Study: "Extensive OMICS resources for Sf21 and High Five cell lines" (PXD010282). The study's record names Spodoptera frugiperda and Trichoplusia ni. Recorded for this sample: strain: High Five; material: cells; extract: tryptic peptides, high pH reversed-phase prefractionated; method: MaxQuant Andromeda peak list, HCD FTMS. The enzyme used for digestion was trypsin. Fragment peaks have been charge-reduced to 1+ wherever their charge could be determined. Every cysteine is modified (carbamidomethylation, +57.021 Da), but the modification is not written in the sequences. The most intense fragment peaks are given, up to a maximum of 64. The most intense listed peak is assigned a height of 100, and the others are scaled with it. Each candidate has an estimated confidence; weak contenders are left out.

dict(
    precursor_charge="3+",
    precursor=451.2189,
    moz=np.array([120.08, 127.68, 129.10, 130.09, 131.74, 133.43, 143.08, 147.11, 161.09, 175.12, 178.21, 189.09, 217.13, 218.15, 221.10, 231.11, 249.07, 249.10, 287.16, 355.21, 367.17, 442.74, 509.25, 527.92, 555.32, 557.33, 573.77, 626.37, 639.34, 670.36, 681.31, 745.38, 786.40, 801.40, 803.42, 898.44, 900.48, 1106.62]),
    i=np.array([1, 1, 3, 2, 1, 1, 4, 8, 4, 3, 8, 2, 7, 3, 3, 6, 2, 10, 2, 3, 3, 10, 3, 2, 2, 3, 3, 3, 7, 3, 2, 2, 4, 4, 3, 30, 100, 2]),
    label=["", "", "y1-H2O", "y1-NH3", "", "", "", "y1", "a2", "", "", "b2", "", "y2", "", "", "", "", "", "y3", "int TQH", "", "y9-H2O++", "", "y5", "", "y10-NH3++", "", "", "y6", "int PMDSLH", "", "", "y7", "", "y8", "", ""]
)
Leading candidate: STQHPMDSLHAK [confident]
Modified residues: none | Elemental formula: C56H90N18O19S | Bonds covered: 8 of 11 | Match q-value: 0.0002 | Taxon: Trichoplusia ni | Precursor neutral mass: 1350.635 Da | Residues the ladder does not order: S1-T2, Q3-H4, S8-L9